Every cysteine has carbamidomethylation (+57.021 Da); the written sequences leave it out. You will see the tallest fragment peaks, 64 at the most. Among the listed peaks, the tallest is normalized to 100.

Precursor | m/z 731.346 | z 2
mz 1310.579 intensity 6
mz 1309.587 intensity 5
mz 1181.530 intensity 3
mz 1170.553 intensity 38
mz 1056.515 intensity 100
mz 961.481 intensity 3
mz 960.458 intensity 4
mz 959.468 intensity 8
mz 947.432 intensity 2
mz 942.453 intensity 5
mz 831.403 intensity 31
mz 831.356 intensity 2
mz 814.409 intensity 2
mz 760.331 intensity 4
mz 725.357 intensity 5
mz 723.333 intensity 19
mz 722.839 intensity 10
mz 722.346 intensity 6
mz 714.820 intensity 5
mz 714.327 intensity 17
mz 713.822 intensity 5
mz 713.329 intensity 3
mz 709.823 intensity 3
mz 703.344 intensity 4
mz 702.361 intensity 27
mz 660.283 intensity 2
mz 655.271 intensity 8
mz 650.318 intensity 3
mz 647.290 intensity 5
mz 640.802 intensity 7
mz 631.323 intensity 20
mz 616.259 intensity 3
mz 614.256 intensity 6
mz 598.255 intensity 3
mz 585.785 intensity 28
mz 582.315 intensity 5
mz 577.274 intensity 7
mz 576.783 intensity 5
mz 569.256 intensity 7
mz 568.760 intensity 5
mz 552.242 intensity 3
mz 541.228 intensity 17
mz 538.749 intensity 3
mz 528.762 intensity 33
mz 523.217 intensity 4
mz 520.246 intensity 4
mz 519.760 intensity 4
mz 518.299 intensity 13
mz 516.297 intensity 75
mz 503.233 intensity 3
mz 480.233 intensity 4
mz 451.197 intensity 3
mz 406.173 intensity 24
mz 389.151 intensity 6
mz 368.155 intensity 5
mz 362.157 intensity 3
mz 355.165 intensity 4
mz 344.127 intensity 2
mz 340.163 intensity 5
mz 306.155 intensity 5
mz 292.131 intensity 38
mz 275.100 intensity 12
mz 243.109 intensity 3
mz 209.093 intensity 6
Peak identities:
ion	m/z
internal QN	243.109
b2-NH3	275.100
b2	292.131
y2	306.155
internal QNP	340.163
b3-NH3	389.151
b3	406.173
y8^2	480.233
b4	503.233
y4	516.297
y9-H2O^2	519.760
y9-NH3^2	520.246
y9^2	528.762
internal PQEAD	541.228
y10-H2O^2	576.783
y10-NH3^2	577.274
y10^2	585.785
b5-NH3	614.256
y5	631.323
y11-H2O^2	640.802
y6	702.361
parent-H2O^2	722.346
parent-NH3^2	722.839
b6	760.331
b7	831.356
y7	831.403
y8-NH3	942.453
y8	959.468
y9	1056.515
y10	1170.553
Peptide call: YQNPQEADPLMR
Chance of being right: 99%
Modifications: none; Chemical formula: C62H96N18O21S; Calculated mass: 1460.6718 Da; Explained intensity: 76%; Measured neutral mass: 1460.677 Da; Order not fixed by the main ion series: Y1-Q2, P9-L10, M11-R12

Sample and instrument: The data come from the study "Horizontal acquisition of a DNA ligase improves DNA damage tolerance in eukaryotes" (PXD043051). Species sampled: Adineta vaga. Cleavage enzyme: trypsin. Instrument | timsTOF Pro.